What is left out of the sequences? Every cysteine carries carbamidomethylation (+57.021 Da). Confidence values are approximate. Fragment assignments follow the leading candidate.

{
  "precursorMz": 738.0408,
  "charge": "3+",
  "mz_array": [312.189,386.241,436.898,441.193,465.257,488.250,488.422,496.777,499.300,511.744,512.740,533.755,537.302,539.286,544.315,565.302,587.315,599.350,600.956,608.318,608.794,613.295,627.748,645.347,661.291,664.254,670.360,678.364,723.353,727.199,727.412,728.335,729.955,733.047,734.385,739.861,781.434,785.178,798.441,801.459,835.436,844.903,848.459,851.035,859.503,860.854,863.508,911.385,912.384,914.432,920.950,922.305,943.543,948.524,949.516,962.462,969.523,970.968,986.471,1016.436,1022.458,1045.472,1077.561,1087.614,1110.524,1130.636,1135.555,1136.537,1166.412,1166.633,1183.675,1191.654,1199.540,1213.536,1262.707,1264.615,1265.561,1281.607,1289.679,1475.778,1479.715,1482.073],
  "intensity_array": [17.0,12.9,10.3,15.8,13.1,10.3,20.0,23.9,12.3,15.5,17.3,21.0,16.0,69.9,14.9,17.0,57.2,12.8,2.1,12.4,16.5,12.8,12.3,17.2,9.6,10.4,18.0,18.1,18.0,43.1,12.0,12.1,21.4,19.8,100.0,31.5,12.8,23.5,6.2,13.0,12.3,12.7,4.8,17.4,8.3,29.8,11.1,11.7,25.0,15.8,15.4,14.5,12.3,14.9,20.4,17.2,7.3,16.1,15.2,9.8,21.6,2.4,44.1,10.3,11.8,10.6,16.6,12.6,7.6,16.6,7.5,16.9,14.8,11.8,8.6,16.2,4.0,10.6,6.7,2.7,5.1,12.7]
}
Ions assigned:
488.250 y4+
587.315 y5+ +V
734.385 y6+ +F
948.524 y7+ +K(+86.04)
1077.561 y8+ +E
539.286 y8++
1022.458 b9+
511.744 b9++
1135.555 b10+ +I
739.861 b12++ +EK(+86.04)
970.968 b16++
962.462 b16-NH3++
ID: KSFNDDAMLIEK(+86.04)FVDTPR, probability 40%; alternatively none of these, probability 60%
Precursor neutral mass: 2211.101 Da

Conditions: The origin of the sample is Mus musculus. Peptides were generated by digestion with trypsin. Instrument for these spectra: timsTOF Pro. The software merged each recognised isotope cluster into one peak at charge 1.